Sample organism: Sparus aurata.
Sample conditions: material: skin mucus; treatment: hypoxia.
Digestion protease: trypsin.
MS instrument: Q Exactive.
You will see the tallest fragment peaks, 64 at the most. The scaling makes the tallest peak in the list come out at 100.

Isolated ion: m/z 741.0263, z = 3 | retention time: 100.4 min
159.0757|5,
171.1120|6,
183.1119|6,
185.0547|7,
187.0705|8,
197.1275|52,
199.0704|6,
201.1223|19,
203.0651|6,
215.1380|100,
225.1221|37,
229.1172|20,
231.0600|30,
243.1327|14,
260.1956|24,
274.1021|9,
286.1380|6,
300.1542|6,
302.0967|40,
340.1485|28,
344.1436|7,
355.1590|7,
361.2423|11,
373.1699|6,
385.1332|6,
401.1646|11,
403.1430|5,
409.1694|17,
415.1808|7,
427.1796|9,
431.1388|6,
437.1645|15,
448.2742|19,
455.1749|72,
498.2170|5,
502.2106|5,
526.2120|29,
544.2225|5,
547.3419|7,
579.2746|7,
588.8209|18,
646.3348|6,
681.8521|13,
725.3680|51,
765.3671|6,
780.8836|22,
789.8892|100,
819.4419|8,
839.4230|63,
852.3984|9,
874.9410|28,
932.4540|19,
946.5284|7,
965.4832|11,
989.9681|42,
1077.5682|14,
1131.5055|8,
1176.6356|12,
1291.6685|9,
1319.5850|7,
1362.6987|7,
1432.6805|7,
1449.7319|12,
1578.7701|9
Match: ELDDAVESADVMNREVSTLK (near certain)
PTMs: none; Calculated monoisotopic mass: 2220.0580 Da; Precursor mass error: -0.4 ppm; Bond coverage: 15 of 19; Source protein: Myosin-9 (MYH9, A0A671YDP7); Species: Sparus aurata; Measured neutral mass: 2220.057 Da; Order not shown by the fragments: E1-L2, N13-E15, L19-K20
Annotation: 159.0757 = internal SA, 171.1120 = internal AV, 187.0705 = internal DA, 201.1223 = internal LD-CO, 203.0651 = internal DD-CO, 215.1380 = a2, 225.1221 = b2-H2O, 229.1172 = internal LD, 231.0600 = internal DD, 243.1327 = b2, 260.1956 = y2, 274.1021 = internal SAD, 286.1380 = internal DAV, 300.1542 = internal AVE, 302.0967 = internal DDA, 340.1485 = b3-H2O, 344.1436 = internal LDD, 361.2423 = y3, 373.1699 = internal SADV, 401.1646 = internal DDAV, 403.1430 = internal ESAD, 415.1808 = internal LDDA, 448.2742 = y4, 455.1749 = b4-H2O, 526.2120 = b5-H2O, 544.2225 = b5, 547.3419 = y5, 588.8209 = y10 2+, 646.3348 = y11 2+, 681.8521 = y12 2+, 725.3680 = y13 2+, 780.8836 = y14-H2O 2+, 789.8892 = y14 2+, 839.4230 = y15 2+, 874.9410 = y16 2+, 932.4540 = y17 2+, 946.5284 = y8, 989.9681 = y18 2+, 1077.5682 = y9, 1176.6356 = y10, 1291.6685 = y11, 1362.6987 = y12, 1449.7319 = y13, 1578.7701 = y14